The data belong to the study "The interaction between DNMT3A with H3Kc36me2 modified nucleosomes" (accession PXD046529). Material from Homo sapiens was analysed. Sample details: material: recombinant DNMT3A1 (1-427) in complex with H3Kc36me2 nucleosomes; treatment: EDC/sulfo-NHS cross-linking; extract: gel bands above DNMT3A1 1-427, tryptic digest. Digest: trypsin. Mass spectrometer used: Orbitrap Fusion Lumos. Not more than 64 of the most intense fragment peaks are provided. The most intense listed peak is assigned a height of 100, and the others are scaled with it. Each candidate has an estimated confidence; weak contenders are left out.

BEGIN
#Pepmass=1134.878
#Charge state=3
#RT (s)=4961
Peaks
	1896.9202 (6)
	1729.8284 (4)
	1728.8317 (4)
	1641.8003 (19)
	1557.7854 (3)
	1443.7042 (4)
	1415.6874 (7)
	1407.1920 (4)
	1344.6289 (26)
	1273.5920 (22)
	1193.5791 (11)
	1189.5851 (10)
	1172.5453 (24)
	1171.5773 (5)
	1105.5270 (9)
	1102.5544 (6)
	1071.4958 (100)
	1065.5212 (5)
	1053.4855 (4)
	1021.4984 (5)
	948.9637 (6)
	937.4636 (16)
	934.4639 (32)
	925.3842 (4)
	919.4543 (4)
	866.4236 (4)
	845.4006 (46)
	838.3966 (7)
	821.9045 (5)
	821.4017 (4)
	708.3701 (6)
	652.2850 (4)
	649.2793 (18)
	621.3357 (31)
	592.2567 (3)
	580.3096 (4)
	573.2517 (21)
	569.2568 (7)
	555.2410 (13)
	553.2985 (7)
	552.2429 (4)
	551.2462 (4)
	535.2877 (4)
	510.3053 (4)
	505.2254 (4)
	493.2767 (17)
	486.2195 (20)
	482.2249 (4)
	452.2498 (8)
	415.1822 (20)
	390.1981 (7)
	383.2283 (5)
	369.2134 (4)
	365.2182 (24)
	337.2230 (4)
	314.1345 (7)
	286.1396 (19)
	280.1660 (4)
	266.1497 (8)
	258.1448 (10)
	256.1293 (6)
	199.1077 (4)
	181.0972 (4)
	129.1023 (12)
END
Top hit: (cam)-VEEASPPAVQQPTDPASPTVATTPEPVGSDAGDK (confidence 45%); or VE(cam)EASPPAVQQPTDPASPTVATTPEPVGSDAGDK (confidence 25%)
Too few site-determining ions to place the modification firmly.
Measured neutral mass: 3401.612 Da
Peak assignments (best match):
* 129.1023 = a1
* 181.0972 = internal PT-H2O
* 199.1077 = internal PT
* 256.1293 = internal ASP
* 258.1448 = a2
* 266.1497 = internal PPA
* 286.1396 = b2
* 314.1345 = internal PTD
* 365.2182 = internal PPAV
* 369.2134 = internal PTVA
* 390.1981 = y4
* 415.1822 = b3
* 482.2249 = internal PTDPA
* 486.2195 = b4
* 493.2767 = internal PPAVQ
* 505.2254 = y5
* 553.2985 = internal PASPTV
* 555.2410 = b5-H2O
* 569.2568 = internal PTDPAS
* 573.2517 = b5
* 592.2567 = y6
* 621.3357 = internal PPAVQQ
* 649.2793 = y7
* 821.4017 = y17^2+
* 821.9045 = y17^2+ M+1
* 838.3966 = b8
* 845.4006 = y9
* 919.4543 = b9-H2O
* 937.4636 = b9
* 948.9637 = y20^2+
* 1053.4855 = y11-H2O
* 1065.5212 = b10
* 1071.4958 = y11
* 1105.5270 = y23^2+
* 1172.5453 = y12
* 1193.5791 = b11
* 1273.5920 = y13
* 1344.6289 = y14
* 1415.6874 = y29^2+
* 1443.7042 = y15
* 1641.8003 = y17
* 1728.8317 = y18
* 1729.8284 = y18 M+1
* 1896.9202 = y20